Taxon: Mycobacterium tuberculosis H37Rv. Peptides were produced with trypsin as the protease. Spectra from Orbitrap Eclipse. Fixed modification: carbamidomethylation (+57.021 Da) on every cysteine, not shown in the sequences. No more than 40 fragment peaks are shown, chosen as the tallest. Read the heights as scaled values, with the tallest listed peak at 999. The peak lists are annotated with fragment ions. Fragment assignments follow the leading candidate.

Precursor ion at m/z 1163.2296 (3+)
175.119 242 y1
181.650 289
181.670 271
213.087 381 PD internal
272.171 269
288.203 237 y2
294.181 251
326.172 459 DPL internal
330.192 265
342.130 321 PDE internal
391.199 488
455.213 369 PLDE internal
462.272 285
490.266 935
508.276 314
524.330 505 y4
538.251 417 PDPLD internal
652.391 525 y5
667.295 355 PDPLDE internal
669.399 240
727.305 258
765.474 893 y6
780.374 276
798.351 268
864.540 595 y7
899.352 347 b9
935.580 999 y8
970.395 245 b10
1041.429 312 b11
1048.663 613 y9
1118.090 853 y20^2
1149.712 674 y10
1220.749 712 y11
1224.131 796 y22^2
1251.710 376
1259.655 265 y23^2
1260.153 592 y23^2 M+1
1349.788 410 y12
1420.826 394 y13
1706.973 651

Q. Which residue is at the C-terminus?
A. Residue: arginine (R).

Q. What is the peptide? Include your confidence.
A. GDAGPDEWAAAPDPLDELSCAEATLAVLQHVLR
How sure: firm

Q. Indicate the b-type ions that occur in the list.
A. b9, b10 and b11.